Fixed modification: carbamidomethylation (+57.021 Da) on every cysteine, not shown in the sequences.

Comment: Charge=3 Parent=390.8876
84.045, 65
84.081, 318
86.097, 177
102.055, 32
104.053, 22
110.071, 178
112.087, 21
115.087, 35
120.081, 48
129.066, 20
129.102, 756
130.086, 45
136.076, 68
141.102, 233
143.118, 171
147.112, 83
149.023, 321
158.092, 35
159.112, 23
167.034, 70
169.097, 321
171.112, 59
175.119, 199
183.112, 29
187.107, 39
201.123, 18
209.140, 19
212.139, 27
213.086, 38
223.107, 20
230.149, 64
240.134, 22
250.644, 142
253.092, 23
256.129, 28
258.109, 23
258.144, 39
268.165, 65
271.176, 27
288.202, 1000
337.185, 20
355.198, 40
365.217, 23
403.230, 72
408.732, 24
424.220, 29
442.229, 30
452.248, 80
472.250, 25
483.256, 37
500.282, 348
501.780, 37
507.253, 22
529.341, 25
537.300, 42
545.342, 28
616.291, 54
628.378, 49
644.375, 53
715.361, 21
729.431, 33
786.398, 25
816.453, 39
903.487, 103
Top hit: PAVSSTKPDIR - very high, 99%
PTMs: none
Intensity explained: 65%
Backbone bonds with an ion: 10 of 10
From protein: Nuclear cap-binding protein subunit 3 (Ncbp3, Q8BZR9)
Location: 476-486
Measured neutral mass: 1169.641 Da
Residues the ladder does not order: none
Explained peaks: 84.081 [immonium K-NH3]; 86.097 [immonium L/I]; 112.087 [immonium R-NH3]; 141.102 [a_2]; 143.118 [int(AV-CO)]; 158.092 [y_1-NH3]; 159.112 [int(VS-CO)]; 169.097 [b_2]; 171.112 [int(AV)]; 175.119 [y_1]; 187.107 [int(VS)]; 212.139 [int(TK-H2O)]; 213.086 [int(PD)]; 230.149 [int(TK)]; 240.134 [int(AVS-H2O)]; 250.644 [y_4++]; 258.144 [int(AVS)]; 268.165 [b_3]; 271.176 [y_2-NH3]; 288.202 [y_2]; 337.185 [b_4-H2O]; 355.198 [b_4]; 365.217 [y_6++]; 403.230 [y_3]; 408.732 [y_7++]; 424.220 [b_5-H2O]; 442.229 [b_5]; 452.248 [y_8++]; 483.256 [y_4-NH3]; 500.282 [y_4]; 501.780 [y_9++]; 537.300 [y_10++]; 628.378 [y_5]; 729.431 [y_6]; 816.453 [y_7]; 903.487 [y_8]

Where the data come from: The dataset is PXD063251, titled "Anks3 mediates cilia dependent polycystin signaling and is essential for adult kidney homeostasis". Species of origin: Mus musculus. Anti-Anks3 immunoprecipitation with Protein G magnetic beads; SDS-PAGE, 75 kDa band excised, in-gel reduction, alkylation and trypsin digestion; nanoACQUITY C18 nanoLC, Orbitrap HCD MS/MS, label-free quantitation, triplicate injections. Recorded for this sample: strain: Pkd1 flox/flox; Pax8rtTA; TetOCre; material: primary kidney cell culture; extract: anti-Anks3 immunoprecipitate, 75 kDa gel band. enzyme=trypsin. MS/MS acquired on Q Exactive Plus.